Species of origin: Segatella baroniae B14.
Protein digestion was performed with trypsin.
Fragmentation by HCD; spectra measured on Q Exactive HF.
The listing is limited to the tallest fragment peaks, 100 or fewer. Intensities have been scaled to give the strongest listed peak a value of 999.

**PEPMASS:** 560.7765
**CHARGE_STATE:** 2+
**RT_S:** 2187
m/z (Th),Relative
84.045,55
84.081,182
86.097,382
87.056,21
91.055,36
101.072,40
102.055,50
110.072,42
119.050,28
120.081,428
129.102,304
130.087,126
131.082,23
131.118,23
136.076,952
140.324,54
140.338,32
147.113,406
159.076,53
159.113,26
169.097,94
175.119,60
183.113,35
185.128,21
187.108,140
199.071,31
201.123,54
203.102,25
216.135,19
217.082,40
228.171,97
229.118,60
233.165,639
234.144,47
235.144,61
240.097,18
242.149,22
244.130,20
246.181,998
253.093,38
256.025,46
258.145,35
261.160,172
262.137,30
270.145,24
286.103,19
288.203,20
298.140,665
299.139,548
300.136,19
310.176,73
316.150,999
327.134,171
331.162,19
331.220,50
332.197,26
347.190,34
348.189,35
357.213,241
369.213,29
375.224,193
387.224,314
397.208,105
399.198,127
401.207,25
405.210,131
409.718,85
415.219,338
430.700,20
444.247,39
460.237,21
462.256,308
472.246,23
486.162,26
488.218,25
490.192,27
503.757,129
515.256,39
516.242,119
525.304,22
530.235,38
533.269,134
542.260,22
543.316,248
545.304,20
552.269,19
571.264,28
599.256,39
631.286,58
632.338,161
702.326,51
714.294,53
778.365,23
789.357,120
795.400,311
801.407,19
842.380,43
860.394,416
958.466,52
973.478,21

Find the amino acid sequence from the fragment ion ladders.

Precursor at m/z 560.7765 and 2+, hence neutral mass 1119.538 Da.

The y ladder begins at 19.018 (water plus a proton) and is read from the C-terminus:
y1 147.113: +128.095 = K
y2 262.137: +115.024 = D
y3 399.198: +137.061 = H
y4 530.235: +131.037 = M
y5 631.286: +101.051 = T
y6 702.326: +71.040 = A
y7 789.357: +87.031 = S
y8 860.394: +71.037 = A
y9 973.478: +113.084 = L/I
From the end of the y ladder to the whole peptide (MH+): 147.07 = F

The b-ion series, read from the N-terminus, with a start of 1.007 (one proton):
b2 261.160: +260.153 = tentatively F + L/I, order unknown
b3 332.197: +71.037 = A

FIASATMHDK matches; calculated mass 1119.538 Da. Telling L from I takes more than these masses.

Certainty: 0.99
Ion assignments:
ion	m/z
imm. K-NH3	84.08
imm. L/I	86.10
imm. H	110.07
imm. F	120.08
y1-H2O	129.10
y1-NH3	130.09
y1	147.11
a2	233.17
y2-H2O	244.13
b2	261.16
y2	262.14
y5++	316.15
int. ASAT	331.16
b3	332.20
y3	399.20
y8++	430.70
y4	530.24
y5	631.29
y6	702.33
y7	789.36
y8-H2O	842.38
y8	860.39
y9	973.48